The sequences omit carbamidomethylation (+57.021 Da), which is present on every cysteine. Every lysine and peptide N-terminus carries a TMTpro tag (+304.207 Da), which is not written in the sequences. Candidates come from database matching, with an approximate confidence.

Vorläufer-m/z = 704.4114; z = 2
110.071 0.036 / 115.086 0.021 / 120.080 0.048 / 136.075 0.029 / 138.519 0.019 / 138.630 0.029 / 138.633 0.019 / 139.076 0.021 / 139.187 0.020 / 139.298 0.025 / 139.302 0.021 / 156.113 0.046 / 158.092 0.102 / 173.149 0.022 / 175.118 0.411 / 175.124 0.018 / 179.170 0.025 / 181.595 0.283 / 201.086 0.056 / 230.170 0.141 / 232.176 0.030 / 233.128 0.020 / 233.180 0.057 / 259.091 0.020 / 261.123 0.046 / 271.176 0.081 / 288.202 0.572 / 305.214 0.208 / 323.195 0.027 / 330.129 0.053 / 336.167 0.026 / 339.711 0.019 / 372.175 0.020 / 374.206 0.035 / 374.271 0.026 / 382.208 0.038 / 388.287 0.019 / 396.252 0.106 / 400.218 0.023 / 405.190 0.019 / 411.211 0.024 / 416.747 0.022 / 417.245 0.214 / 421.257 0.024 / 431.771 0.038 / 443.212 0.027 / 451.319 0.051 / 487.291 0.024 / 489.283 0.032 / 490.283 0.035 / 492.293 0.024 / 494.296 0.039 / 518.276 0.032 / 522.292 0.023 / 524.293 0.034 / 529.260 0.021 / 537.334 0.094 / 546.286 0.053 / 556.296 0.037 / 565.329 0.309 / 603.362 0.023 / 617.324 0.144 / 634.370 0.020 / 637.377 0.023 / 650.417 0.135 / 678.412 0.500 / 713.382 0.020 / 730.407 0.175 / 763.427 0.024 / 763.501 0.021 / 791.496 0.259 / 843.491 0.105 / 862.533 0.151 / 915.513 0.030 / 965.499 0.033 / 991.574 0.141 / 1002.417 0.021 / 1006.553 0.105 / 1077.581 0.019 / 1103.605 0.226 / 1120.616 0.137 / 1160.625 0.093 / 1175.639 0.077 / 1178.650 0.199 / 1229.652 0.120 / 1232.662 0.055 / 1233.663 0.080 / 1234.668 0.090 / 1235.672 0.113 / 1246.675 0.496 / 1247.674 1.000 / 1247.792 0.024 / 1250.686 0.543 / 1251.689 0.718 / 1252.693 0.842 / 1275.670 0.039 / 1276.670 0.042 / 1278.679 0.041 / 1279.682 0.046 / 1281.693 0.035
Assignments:
mz,ion
288.202,y(2)
678.412,b(3)
175.118,y(1)
565.329,b(2)
791.496,b(4)
417.245,y(3)
305.214,cleaved tag
730.407,y(6)
862.533,b(5)
617.324,y(5)
991.574,b(6)
1120.616,b(7)
650.417,a(3)
843.491,y(7)
1006.553,y(8)
158.092,y(1)-NH3
537.334,a(2)
271.176,y(2)-NH3
330.129,internal AEE
546.286,y(4)
136.075,imm(Y)
443.212,internal LAEE
374.271,a(1)
400.218,y(3)-NH3
763.501,a(4)
529.260,y(4)-NH3
372.175,internal EEL
713.382,y(6)-NH3
Putative peptide: PYILAEELR (99%)
Modifications: only the fixed ones
Theoretical neutral mass: 1406.8094 Da
Precursor mass error: -0.8 ppm
Neutral mass: 1406.808 Da
Residues whose order the peaks leave open: none

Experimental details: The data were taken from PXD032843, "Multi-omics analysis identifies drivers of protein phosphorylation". The biological source of the sample is Mus musculus. Sample details: strain: Collaborative Cross strains (mixed in multiplex); material: heart; treatment: fasted 6 hours; extract: Fe-NTA phosphopeptide enrichment; multiplexed samples: male and female mice of 58 Collaborative Cross strains plus pooled reference. Protein digestion was performed with trypsin. Precursors were fragmented using HCD.